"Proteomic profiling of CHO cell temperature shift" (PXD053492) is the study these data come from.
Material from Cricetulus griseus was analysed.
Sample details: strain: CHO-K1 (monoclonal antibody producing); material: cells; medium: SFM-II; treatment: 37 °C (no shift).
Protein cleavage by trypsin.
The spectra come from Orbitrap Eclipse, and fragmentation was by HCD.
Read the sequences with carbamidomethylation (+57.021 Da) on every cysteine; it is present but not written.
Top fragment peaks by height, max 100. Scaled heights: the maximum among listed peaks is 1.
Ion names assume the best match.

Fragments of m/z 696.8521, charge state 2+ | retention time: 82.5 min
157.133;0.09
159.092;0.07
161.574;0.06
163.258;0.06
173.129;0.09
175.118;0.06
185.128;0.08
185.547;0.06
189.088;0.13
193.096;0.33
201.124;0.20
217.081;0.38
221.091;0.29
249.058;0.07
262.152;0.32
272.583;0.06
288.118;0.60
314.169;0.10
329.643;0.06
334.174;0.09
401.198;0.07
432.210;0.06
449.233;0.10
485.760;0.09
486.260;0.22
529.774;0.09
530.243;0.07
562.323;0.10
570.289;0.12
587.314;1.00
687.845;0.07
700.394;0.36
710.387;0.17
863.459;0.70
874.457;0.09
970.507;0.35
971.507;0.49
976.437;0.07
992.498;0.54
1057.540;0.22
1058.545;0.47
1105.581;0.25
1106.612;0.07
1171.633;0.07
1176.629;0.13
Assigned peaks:
175.118  y1
262.152  y2
587.314  y5
700.394  y6
863.459  y7
992.498  y8
1105.581  y9
1176.629  y10
217.081  b2
288.118  b3
401.198  b4
530.243  b5
570.289  y5-NH3
189.088  a2
687.845  parent-H2O 2+
157.133  int. AL-CO
185.128  int. AL
314.169  int. EAL
ID: SEALEYIPIDSR [very strong, 99%]
PTMs: none; Elemental formula: C61H97N15O22; Precursor mass error: -2.6 ppm; Cleavages seen: 8 of 11; Measured neutral mass: 1391.690 Da; Residues whose order the peaks leave open: S1-E2, P8-D10